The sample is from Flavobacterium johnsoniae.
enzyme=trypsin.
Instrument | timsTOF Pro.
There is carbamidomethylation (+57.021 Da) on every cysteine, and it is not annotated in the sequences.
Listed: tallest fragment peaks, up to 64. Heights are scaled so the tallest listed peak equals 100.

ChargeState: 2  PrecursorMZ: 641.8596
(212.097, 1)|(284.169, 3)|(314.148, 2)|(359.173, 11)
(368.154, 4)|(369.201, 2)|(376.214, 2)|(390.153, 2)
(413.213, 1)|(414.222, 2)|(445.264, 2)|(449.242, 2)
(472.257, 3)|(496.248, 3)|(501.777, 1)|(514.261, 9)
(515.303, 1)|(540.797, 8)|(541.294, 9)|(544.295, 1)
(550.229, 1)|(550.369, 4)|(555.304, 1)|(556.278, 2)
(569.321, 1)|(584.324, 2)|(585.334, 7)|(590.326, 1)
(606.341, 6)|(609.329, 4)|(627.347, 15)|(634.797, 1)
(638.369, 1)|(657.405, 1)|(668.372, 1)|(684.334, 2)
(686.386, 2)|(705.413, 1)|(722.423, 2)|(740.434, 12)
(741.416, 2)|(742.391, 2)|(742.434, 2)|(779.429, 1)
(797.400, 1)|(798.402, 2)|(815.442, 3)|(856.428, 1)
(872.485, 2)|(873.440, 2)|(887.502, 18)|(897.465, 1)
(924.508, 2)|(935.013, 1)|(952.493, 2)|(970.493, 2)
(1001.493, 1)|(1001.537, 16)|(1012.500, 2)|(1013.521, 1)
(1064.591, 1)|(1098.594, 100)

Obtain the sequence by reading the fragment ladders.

Precursor at m/z 641.8596 and 2+, hence neutral mass 1281.705 Da.

Stepping through the y ions from the C-terminus, beginning from water plus a proton (19.018):
y2 284.169: +265.151 = possibly H + K
y3 413.213: +129.044 = E
y4 514.261: +101.048 = T
y5 627.347: +113.086 = L/I
y6 740.434: +113.087 = L/I
y7 887.502: +147.068 = F
y8 1001.537: +114.035 = N
y9 1098.594: +97.057 = P
Step from the last y ion to MH+: 184.12 = possibly A + L/I

Combined: [184.12 Da]PNFLLTE[265.151 Da]. These steps give only the mass of each gap. L is written for L/I.

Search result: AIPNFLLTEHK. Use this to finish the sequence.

184.12: AI, 184.121 by calculation
265.151: HK, 265.154 by calculation
Whole peptide: calculated 1281.708 Da, measured 1281.705.

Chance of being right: 0.99
Explained peaks:
284.169	y(2)
413.213	y(3)
514.261	y(4)
627.347	y(5)
740.434	y(6)
887.502	y(7)
1001.537	y(8)
1098.594	y(9)
606.341	y(10)++
496.248	y(4)-H2O
609.329	y(5)-H2O
722.423	y(6)-H2O
540.797	y(9)-H2O++
541.294	y(9)-NH3++
638.369	b(6)-H2O
359.173	internal-PNF
368.154	internal-TEH
472.257	internal-IPNF
686.386	internal-PNFLLT